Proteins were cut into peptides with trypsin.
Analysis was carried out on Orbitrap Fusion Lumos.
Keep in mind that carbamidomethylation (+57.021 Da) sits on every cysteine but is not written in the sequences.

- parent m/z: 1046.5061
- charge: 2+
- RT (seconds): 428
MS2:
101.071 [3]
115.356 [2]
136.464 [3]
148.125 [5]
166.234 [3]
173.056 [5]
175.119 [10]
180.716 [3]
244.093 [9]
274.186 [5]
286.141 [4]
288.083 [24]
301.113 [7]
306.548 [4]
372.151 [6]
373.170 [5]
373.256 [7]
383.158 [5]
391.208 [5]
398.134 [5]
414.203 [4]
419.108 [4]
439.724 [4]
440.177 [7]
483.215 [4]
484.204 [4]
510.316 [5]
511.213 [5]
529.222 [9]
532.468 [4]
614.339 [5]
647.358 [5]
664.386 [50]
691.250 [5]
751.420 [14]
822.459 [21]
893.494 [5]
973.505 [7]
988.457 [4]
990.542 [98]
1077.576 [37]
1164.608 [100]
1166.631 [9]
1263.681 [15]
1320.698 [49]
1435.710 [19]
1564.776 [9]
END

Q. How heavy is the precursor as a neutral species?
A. 2090.998 Da, from (m/z − 1.00728) × 2.

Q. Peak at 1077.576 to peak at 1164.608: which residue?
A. They sit 87.032 apart, and that matches serine (S) (residue mass 87.032).

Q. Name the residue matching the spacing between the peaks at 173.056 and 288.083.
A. Taking the difference yields 115.027, in agreement with aspartate (D), residue mass 115.027.

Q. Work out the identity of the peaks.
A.
101.07,Q immonium
173.06,b2
175.12,y1
244.09,int QD
274.19,y2
286.14,int DLG
288.08,b3
301.11,int QDG
372.15,int GAQD
373.26,y3
383.16,b4-H2O
391.21,int PGHV
440.18,b5-H2O
510.32,y4
511.21,b6-H2O
529.22,b6
647.36,y6-NH3
664.39,y6
751.42,y7
822.46,y8
893.49,y9
973.51,y10-NH3
990.54,y10
1077.58,y11
1164.61,y12
1263.68,y13
1320.70,y14
1435.71,y15

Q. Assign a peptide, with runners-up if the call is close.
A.
1. GDDLGAQDGVSSPAASPGHVVR (0.99)

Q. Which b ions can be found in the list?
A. b2, b3 and b6.

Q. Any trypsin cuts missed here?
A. Missed cleavages: none.